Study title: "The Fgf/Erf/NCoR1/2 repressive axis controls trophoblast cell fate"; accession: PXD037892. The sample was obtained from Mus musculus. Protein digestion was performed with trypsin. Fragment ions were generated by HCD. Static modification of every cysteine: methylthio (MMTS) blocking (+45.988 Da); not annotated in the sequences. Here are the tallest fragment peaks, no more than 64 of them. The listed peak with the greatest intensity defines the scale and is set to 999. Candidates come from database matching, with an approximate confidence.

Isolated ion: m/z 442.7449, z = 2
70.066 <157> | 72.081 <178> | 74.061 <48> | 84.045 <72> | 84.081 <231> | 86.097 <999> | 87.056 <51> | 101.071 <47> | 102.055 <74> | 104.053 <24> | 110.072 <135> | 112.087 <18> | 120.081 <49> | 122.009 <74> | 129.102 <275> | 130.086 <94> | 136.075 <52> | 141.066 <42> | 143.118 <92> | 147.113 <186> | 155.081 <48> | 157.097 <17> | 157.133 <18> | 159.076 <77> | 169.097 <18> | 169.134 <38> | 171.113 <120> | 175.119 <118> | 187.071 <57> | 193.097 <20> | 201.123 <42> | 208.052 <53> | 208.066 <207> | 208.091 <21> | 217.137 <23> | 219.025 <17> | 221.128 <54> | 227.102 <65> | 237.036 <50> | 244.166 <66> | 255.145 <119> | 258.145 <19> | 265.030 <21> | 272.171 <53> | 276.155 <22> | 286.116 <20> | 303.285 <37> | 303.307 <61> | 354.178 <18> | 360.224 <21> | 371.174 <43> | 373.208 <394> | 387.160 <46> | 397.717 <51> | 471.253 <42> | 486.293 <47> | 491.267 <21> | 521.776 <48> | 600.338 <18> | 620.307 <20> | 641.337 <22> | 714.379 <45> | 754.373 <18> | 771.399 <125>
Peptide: LGNNLPEK (99%)
Modifications: none | Molecular formula: C38H65N11O13 | Share of listed intensity explained: 58% | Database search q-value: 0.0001 | Organism: Mus musculus | Precursor neutral mass: 883.475 Da
Peak annotations: {"P immonium": 70.066, "E-H2O immonium": 84.045, "K-NH3 immonium": 84.081, "L/I immonium": 86.097, "N immonium": 87.056, "E immonium": 102.055, "y1-H2O": 129.102, "y1-NH3": 130.086, "a2": 143.118, "y1": 147.113, "b2": 171.113, "PE internal": 227.102, "y2-H2O": 258.145, "y2": 276.155, "GNN internal": 286.116, "y3": 373.208, "y4": 486.293, "y5": 600.338, "y6": 714.379, "y7-NH3": 754.373, "y7": 771.399}